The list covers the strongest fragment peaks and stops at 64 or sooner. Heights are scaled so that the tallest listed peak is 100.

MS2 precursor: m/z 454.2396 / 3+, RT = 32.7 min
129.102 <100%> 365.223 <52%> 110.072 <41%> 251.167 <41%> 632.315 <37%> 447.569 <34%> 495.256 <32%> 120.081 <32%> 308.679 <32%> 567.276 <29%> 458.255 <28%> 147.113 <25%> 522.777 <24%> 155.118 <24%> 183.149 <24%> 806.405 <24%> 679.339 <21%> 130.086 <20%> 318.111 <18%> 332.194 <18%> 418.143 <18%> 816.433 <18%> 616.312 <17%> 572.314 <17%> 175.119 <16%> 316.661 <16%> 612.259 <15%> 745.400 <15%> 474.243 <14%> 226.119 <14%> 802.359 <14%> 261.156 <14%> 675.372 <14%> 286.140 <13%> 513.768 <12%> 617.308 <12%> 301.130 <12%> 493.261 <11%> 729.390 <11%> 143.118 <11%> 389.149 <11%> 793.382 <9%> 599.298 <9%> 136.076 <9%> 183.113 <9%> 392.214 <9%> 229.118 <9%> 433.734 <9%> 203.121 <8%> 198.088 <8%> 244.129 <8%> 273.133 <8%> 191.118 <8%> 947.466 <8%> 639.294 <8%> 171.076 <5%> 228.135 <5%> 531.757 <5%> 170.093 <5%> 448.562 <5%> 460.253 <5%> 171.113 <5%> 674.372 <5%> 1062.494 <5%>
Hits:
1) KVADMALHYANK [99%]
Monoisotopic mass: 1359.6969 Da
Precursor mass error: +0.0 ppm
Organism: Homo sapiens
Neutral mass: 1359.697 Da
Residues the ladder does not order: K1-V2
Marked peaks:
- 147.113: y1
- 261.156: y2
- 332.194: y3
- 495.256: y4
- 632.315: y5
- 316.661: y5(2+)
- 745.400: y6
- 816.433: y7
- 947.466: y8
- 474.243: y8(2+)
- 1062.494: y9
- 531.757: y9(2+)
- 567.276: y10(2+)
- 616.312: b6
- 729.390: b7
- 433.734: b8(2+)
- 129.102: y1-H2O
- 130.086: y1-NH3
- 244.129: y2-NH3
- 448.562: p-NH3(3+)
- 286.140: int VAD
- 318.111: int ADM
- 389.149: int ADMA
- 110.072: imm H
- 136.076: imm Y

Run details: Biological source: Homo sapiens. Fragmentation technique: HCD.